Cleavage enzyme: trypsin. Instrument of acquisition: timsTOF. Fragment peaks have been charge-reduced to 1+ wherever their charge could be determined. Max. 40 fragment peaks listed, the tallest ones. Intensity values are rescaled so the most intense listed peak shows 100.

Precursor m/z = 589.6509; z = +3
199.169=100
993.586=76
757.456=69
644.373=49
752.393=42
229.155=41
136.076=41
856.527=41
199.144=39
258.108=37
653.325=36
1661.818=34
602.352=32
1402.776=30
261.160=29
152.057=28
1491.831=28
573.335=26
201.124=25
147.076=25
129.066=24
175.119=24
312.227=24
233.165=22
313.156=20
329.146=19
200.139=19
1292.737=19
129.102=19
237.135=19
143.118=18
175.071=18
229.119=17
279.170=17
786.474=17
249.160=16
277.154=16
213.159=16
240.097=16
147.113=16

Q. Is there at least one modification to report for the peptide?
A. Nope.

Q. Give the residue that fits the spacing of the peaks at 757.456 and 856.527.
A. The spacing of 99.071 matches valine (V), whose residue mass is 99.068.

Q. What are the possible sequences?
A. SSTAQEAVHVIAGLLDR 99%

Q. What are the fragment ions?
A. y(9) 993.586 | y(7) 757.456 | y(6) 644.373 | y(8) 856.527 | b(3)-H2O 258.108 | y(13)-H2O 1402.776 | y(14) 1491.831 | y(5) 573.335 | a(2) 147.076 | y(1) 175.119 | b(4)-H2O 329.146 | y(12) 1292.737 | b(2) 175.071

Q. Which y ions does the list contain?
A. y1, y5, y6, y7, y8, y9, y12 and y14.

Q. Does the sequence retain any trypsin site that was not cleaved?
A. None present.

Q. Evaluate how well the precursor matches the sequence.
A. Theoretical m/z 589.6514; mass error -0.8 ppm.